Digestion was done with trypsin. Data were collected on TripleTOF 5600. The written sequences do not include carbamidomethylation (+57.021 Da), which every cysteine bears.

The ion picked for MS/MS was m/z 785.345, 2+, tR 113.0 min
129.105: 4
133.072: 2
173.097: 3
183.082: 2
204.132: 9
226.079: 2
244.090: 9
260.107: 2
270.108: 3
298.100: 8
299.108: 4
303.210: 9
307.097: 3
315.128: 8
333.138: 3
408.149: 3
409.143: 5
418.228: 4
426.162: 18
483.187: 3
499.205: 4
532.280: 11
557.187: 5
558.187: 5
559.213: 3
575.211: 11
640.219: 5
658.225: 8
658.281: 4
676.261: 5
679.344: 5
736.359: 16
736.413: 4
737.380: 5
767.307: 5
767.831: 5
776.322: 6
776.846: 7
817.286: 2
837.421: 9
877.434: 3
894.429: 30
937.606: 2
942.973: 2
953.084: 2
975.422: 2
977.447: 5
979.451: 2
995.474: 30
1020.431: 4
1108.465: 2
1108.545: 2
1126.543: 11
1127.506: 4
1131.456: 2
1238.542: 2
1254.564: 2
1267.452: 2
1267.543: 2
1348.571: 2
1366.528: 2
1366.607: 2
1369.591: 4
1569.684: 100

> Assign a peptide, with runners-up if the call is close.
{"EADQMTGTGFNDVGK": "firm, 99%"}

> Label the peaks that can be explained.
parent at 1569.684 | y9 at 894.429 | y10 at 995.474 | b4-H2O at 426.162 | y7 at 736.359 | b5 at 575.211 | y5 at 532.280 | y2 at 204.132 | y8 at 837.421 | b3-H2O at 298.100 | internal-ADQ at 315.128 | parent-NH3++ at 776.846 | b5-NH3 at 558.187 | y6 at 679.344 | b6 at 676.261 | y4 at 418.228 | y13 at 1369.591 | y12 at 1254.564 | b13-H2O at 1348.571